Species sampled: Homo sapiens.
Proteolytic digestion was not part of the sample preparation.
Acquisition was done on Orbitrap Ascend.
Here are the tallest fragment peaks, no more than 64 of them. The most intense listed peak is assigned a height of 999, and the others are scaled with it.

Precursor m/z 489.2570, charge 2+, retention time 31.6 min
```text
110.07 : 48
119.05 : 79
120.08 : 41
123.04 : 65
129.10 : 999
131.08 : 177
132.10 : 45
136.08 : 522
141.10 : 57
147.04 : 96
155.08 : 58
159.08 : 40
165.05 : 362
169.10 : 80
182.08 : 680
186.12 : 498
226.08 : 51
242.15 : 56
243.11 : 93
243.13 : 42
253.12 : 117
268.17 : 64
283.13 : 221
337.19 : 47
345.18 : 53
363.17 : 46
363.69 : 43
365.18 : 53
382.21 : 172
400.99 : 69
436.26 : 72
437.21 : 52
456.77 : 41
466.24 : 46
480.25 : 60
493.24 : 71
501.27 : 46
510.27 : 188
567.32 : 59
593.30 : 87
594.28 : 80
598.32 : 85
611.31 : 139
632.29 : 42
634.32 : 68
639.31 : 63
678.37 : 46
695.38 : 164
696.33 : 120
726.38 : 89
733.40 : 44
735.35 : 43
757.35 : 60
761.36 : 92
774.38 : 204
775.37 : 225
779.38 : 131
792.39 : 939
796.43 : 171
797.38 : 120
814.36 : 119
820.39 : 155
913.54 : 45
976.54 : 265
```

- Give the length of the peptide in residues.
  9 amino acid residues.

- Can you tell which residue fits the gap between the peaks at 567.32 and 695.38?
  The step is 128.06; glutamine (Q) has residue mass 128.06 and matches it.

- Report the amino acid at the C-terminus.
  Residue: tyrosine (Y).

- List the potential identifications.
  - GKPGINQTY (0.98)

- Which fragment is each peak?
  136.08 = immonium Y | 155.08 = int PG | 169.10 = b2-NH3 | 182.08 = y1 | 186.12 = b2 | 243.11 = int NQ | 268.17 = int PGI | 283.13 = y2 | 382.21 = int PGIN | 436.26 = b5-NH3 | 480.25 = parent-H2O(2+) | 510.27 = int PGINQ | 567.32 = b6 | 611.31 = int PGINQT | 695.38 = b7 | 774.38 = y7-H2O | 775.37 = y7-NH3 | 792.39 = y7 | 796.43 = b8